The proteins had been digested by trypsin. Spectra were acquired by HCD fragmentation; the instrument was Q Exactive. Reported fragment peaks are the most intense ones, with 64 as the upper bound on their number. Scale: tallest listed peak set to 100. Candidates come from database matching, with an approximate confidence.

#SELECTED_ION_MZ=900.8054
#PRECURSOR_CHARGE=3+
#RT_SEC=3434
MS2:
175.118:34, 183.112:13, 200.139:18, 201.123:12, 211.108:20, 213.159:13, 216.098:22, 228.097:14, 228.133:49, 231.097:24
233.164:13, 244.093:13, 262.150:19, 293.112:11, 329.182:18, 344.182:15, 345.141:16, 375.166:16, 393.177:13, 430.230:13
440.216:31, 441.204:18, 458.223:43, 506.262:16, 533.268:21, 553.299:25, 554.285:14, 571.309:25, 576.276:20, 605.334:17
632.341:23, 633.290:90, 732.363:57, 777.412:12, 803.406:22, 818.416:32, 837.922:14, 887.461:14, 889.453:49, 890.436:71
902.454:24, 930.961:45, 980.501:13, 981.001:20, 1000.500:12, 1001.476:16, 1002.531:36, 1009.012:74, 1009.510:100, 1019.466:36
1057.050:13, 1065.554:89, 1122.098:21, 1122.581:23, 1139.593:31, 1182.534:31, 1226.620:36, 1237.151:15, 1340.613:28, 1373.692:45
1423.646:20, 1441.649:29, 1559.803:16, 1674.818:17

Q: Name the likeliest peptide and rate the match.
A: {"LNTEILGVSVDSVFSHLAWVQTER": "99%"}

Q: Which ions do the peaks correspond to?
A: 175.118 -> y1 | 200.139 -> a2 | 211.108 -> b2-NH3 | 216.098 -> internal NT | 228.133 -> b2 | 231.097 -> internal TE | 329.182 -> b3 | 344.182 -> internal TEI | 345.141 -> internal NTE | 430.230 -> a4 | 440.216 -> b4-H2O | 441.204 -> b4-NH3 | 458.223 -> b4 | 533.268 -> y4 | 553.299 -> b5-H2O | 554.285 -> b5-NH3 | 571.309 -> b5 | 632.341 -> y5 | 818.416 -> y6 | 837.922 -> y14 2+ | 887.461 -> y15 2+ | 889.453 -> y7 | 930.961 -> y16 2+ | 980.501 -> y17 2+ | 981.001 -> y17 2+ isotope | 1000.500 -> y18-NH3 2+ | 1002.531 -> y8 | 1009.012 -> y18 2+ | 1009.510 -> y18 2+ isotope | 1057.050 -> y19-NH3 2+ | 1065.554 -> y19 2+ | 1122.098 -> y20 2+ | 1122.581 -> y9-NH3 | 1139.593 -> y9 | 1226.620 -> y10 | 1237.151 -> y22 2+ | 1373.692 -> y11 | 1559.803 -> y13 | 1674.818 -> y14

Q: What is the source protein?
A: thioredoxin-dependent peroxiredoxin (LOC104217636, A0A1U7VIR8, Nicotiana sylvestris), residues 140 to 163 (shared; other genes: 1).